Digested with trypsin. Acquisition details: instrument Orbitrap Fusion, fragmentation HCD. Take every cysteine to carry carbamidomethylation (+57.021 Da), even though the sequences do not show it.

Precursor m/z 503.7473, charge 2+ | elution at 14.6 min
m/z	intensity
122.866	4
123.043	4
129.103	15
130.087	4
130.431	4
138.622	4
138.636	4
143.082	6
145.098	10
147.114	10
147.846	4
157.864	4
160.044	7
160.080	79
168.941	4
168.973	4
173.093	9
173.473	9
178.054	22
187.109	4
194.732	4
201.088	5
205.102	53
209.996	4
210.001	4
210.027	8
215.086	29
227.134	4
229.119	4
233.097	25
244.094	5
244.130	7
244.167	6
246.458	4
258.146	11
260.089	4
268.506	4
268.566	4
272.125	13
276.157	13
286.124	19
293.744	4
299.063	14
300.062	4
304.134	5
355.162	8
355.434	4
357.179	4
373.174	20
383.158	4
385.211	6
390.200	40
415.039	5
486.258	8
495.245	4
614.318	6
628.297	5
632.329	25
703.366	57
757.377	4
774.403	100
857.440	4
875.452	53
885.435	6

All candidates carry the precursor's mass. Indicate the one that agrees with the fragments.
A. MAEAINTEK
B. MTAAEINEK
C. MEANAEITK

It's B: MTAAEINEK.

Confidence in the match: firm
Peak assignments:
- y1-H2O, 129.103
- y1-NH3, 130.087
- internal-AA, 143.082
- internal-TA-CO, 145.098
- y1, 147.114
- internal-TA, 173.093
- internal-AE, 201.088
- a2, 205.102
- b2-H2O, 215.086
- b2, 233.097
- internal-NE, 244.094
- internal-TAA, 244.130
- y2-H2O, 258.146
- internal-AAE, 272.125
- y2, 276.157
- b3-H2O, 286.124
- b3, 304.134
- internal-EIN, 357.179
- y3-NH3, 373.174
- internal-AAEI, 385.211
- y3, 390.200
- y4-NH3, 486.258
- y5-H2O, 614.318
- y5, 632.329
- y6, 703.366
- y7-NH3, 757.377
- y7, 774.403
- y8-H2O, 857.440
- y8, 875.452